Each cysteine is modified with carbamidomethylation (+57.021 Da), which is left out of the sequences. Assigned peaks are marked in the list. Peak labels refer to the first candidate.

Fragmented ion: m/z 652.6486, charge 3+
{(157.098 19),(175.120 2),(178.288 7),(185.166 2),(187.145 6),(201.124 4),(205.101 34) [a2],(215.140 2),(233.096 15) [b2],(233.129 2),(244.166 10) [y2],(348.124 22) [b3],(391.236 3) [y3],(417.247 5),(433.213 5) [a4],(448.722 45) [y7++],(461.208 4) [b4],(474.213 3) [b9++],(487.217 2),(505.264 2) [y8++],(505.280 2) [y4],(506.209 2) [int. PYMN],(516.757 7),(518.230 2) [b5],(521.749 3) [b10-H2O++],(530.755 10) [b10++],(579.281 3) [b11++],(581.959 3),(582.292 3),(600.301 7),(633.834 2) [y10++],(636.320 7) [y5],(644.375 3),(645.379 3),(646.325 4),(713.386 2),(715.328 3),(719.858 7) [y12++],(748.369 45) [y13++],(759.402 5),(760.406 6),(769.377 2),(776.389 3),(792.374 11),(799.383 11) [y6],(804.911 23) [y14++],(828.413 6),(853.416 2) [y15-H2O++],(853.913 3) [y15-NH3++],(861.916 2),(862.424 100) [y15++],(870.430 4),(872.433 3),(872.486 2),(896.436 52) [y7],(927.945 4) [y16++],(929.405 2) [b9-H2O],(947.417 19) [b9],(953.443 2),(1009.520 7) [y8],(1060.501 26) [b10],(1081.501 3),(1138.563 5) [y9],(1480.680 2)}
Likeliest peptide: TMDIGGDKELPYMNFPK 99%
Calculated monoisotopic mass: 1954.9169 Da
Error: +3.6 ppm
Explained intensity: 78%
Protein match: Phosphoenolpyruvate-protein phosphotransferase (ptsI, P08839)
Residues: 333-349
Taxon: Escherichia coli
Measured neutral mass: 1954.924 Da
Stretches of unproven order: G6-D7, P16-K17

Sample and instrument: Sample source (organism): Escherichia coli. Recorded for this sample: fraction: peptide SEC fraction 10. Protein digestion was performed with trypsin. The instrument was Orbitrap Fusion Lumos, and the fragmentation method was HCD.